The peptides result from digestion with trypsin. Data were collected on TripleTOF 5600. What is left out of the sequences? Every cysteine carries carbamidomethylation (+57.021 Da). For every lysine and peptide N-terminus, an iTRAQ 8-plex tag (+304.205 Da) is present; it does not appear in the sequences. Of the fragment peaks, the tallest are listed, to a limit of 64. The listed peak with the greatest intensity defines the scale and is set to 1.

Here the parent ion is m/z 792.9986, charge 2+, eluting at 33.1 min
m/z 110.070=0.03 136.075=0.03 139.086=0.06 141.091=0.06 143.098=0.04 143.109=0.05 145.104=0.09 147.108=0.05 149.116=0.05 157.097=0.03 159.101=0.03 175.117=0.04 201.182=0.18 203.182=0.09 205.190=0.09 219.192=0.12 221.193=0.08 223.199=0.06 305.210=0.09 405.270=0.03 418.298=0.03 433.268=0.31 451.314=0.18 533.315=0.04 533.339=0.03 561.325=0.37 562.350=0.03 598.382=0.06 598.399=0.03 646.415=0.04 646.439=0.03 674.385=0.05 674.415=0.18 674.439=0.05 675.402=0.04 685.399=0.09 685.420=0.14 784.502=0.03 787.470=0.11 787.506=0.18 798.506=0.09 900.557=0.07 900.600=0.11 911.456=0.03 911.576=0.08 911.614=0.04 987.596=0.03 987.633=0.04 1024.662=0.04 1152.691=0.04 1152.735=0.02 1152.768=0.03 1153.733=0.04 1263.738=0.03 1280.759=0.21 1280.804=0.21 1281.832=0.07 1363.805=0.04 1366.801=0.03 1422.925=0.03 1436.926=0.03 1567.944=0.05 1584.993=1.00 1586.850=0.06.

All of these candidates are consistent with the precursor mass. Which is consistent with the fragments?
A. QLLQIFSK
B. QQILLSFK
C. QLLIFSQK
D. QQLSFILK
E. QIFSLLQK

Pick B, QQILLSFK. Series b and y, matched ions: 7 for A, 13 for B, 3 for C, 7 for D and 3 for E.

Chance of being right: 0.99
Peaks accounted for:
intact tag	305.210
a_1	405.270
b_1	433.268
y_1	451.314
a_2	533.339
b_2	561.325
y_2	598.382
a_3	646.415
b_3	674.415
y_3	685.420
precursor-NH3^2	784.502
b_4	787.506
y_4	798.506
b_5	900.600
y_5	911.576
b_6	987.596
y_6	1024.662
y_7	1152.735